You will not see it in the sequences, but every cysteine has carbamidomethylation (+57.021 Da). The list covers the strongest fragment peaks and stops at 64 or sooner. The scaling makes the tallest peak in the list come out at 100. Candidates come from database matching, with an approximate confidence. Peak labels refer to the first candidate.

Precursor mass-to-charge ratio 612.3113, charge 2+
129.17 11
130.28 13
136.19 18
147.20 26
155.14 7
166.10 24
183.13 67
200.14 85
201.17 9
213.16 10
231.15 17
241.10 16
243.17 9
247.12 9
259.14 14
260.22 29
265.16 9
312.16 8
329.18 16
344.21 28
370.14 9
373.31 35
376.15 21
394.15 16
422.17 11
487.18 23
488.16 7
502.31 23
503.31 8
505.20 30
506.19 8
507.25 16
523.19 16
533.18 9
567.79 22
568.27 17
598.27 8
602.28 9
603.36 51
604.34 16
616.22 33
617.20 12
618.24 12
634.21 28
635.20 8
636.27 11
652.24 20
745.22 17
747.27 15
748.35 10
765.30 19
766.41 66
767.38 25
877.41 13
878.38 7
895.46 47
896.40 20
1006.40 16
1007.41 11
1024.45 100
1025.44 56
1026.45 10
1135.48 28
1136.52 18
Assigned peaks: 147.20 [y1 +K] | 260.22 [y2 +L] | 373.31 [y3 +L] | 502.31 [y4 +E] | 766.41 [y6 +YT] | 895.46 [y7 +E] | 1024.45 [y8 +E] | 200.14 [b2 +AQ] | 329.18 [b3 +E] | 129.17 [y1-H2O] | 243.17 [y2-NH3] | 877.41 [y7-H2O] | 183.13 [b2-NH3] | 312.16 [b3-NH3] | 136.19 [Imm-Y] | 503.31 [y4 isotope] | 767.38 [y6 isotope] | 896.40 [y7 isotope] | 1025.44 [y8 isotope]
First choice: AQEEYTELLK
Match probability: 0.99
Alternatives: none in contention
Mods: none | Elemental formula: C54H86N12O20 | Calculated mass: 1222.6081 Da | Protein: ornithine cyclodeaminase (Tery_4659, Q10VU6) | Organism: Trichodesmium erythraeum | Observed mass: 1222.608 Da

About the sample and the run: The analysed material came from Trichodesmium erythraeum IMS101. Protease: trypsin. Note that the instrument was Orbitrap Fusion. MS2 resolution: low (0.5 m/z tolerance).